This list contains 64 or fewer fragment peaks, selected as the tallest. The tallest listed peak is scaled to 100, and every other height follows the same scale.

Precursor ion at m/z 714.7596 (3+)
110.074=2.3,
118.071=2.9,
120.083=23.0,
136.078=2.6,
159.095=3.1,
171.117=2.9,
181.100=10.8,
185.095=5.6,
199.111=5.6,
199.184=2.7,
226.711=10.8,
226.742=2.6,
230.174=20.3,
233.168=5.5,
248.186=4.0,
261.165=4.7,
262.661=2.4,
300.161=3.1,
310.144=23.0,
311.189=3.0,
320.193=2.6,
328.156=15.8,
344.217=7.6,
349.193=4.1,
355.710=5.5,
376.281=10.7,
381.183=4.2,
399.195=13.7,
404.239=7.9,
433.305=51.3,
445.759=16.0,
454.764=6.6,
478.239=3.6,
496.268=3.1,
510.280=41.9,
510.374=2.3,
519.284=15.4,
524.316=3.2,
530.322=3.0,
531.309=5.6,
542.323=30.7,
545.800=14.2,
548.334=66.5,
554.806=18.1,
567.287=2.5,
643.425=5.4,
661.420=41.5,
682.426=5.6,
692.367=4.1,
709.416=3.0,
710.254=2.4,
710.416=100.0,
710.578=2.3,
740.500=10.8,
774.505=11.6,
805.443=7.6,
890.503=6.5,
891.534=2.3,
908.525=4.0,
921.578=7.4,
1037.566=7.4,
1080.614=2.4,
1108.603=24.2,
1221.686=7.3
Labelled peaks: {"120.083": "Imm-F", "171.117": "int PT-CO", "181.100": "int PT-H2O", "199.111": "int PT", "230.174": "whole tag", "233.168": "int LF-CO", "261.165": "int LF", "310.144": "int PTE-H2O", "328.156": "int PTE", "344.217": "b(1)+", "376.281": "y(1)+", "399.195": "int APTE", "433.305": "y(2)+", "524.316": "b(3)-H2O+", "530.322": "y(3)-H2O+", "531.309": "y(3)-NH3+", "542.323": "b(3)+", "548.334": "y(3)+", "567.287": "int PAPTEA", "661.420": "y(4)+", "682.426": "a(5)+", "710.416": "b(5)+", "774.505": "y(5)+", "890.503": "b(7)-H2O+", "908.525": "b(7)+", "921.578": "y(6)+", "1037.566": "b(8)+", "1080.614": "a(9)+", "1108.603": "b(9)+", "1221.686": "b(10)+"}
ID: [TMT6plex]-NPTPAPTEALFLLN[Deamidated]GK[TMT6plex] [0.99]
Modified residues: a TMT 6/10/11-plex tag on the N-terminus, deamidation on N14 and a TMT 6/10/11-plex tag on K16
Molecular formula: C93[13C]8H162N20[15N]2O28
Monoisotopic mass: 2141.2138 Da
Precursor mass error: +20.1 ppm
Share of listed intensity explained: 70%
Bond coverage: 12 of 15
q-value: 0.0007

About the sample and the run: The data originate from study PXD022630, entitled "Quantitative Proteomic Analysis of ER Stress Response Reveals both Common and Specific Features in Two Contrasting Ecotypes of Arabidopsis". Organism of origin: Arabidopsis thaliana. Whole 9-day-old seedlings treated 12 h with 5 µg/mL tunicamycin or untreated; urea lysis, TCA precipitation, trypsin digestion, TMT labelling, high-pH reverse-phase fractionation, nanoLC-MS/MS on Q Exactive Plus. Sample conditions: material: whole seedlings. The digestion used trypsin. Fragmented by HCD.